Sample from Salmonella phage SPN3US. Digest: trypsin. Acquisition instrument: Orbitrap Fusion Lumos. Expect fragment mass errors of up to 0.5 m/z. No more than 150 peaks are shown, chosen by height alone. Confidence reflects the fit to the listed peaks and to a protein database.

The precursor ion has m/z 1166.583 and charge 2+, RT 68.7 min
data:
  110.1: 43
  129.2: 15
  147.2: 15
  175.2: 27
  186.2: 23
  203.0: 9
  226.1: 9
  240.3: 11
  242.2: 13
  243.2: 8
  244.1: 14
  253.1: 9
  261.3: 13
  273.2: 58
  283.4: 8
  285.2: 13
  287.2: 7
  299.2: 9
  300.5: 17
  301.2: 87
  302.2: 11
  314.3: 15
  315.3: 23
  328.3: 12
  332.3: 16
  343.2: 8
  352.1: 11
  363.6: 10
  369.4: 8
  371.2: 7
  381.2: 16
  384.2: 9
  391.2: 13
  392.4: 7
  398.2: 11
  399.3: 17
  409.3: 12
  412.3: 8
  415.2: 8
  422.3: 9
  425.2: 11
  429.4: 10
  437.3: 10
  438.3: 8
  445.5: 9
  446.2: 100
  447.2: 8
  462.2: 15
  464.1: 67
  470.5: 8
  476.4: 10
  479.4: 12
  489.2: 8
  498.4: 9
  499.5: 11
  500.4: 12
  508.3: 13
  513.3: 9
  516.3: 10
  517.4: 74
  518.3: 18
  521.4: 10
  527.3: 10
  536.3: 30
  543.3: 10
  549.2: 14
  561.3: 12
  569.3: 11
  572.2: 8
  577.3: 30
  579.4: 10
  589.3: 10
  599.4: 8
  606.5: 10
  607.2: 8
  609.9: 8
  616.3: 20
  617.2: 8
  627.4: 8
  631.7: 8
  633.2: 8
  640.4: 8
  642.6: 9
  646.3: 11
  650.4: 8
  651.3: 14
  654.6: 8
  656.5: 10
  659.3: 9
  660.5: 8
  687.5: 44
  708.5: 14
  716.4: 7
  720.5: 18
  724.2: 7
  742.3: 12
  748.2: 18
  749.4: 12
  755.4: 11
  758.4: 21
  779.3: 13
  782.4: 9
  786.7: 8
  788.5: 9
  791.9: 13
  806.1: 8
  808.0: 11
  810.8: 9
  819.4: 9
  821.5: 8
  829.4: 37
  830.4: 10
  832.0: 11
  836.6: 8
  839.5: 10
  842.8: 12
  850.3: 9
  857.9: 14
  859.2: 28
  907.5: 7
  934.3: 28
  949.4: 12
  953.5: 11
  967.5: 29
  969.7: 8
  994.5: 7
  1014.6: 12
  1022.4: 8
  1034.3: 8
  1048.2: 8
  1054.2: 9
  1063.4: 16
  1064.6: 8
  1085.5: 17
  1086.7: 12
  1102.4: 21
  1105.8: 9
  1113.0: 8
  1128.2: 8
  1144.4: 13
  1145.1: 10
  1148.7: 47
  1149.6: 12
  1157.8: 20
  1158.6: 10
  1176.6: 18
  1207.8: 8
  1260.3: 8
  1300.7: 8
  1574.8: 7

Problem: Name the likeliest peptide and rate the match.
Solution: HYYLGNADEIAAK[+57.0215]AAAVANQGK
Probability correct: 90%

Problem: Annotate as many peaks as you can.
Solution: 147.2 y1+ | 186.2 y2-H2O+ | 273.2 a2+ | 283.4 b2-H2O+ | 301.2 b2+ | 314.3 y3-H2O+ | 332.3 y3+ | 446.2 y4+ | 447.2 y4+ M+1 | 464.1 b3+ | 517.4 y5+ | 518.3 y5+ M+1 | 549.2 a4+ | 577.3 b4+ | 616.3 y6+ or b5-H2O+ | 687.5 y7+ | 748.2 b6+ | 758.4 y8+ | 819.4 b7+ | 829.4 y9+ | 830.4 y9+ M+1 | 934.3 b8+ | 1014.6 y10+ | 1063.4 b9+ | 1085.5 y11+ | 1148.7 a10+ | 1157.8 precursor-H2O++ | 1176.6 b10+ | 1300.7 b12-H2O+ | 1574.8 b14+